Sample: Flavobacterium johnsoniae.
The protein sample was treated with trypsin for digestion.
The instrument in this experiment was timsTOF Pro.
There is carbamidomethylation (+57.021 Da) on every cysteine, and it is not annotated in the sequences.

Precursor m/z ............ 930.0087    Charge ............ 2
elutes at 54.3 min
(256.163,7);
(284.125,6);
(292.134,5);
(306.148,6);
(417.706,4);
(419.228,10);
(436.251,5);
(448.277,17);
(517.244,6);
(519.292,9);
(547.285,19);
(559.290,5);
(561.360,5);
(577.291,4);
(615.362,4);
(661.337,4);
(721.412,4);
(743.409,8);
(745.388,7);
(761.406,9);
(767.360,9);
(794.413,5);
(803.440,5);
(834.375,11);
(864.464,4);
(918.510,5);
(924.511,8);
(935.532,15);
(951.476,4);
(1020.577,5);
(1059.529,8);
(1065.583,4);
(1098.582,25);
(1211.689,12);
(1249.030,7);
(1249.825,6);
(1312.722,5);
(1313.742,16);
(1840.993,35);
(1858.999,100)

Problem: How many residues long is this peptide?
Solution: It has 16 residues.

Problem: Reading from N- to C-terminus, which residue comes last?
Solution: Lysine, K.

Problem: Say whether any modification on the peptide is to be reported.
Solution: No, none.

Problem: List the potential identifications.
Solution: IAAYQTLYTCLLTISK
Reliability: confident, 99%

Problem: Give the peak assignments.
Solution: 256.163 b3; 419.228 b4; 448.277 y4; 519.292 a5; 547.285 b5; 561.360 y5; 743.409 b7-H2O; 761.406 b7; 864.464 y15-H2O^2; 918.510 y8-NH3; 935.532 y8; 1098.582 y9; 1211.689 y10; 1312.722 y11; 1858.999 precursor

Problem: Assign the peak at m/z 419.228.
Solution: At m/z 419.228: b4, corresponding to the first 4 residues (IAAY), charge 1+.

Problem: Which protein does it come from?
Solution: Isoleucine--tRNA ligase (ileS, A0A1M5S454), residues 829 to 844.

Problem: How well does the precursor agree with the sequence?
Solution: m/z (calc) = 930.0028; error = +6.4 ppm.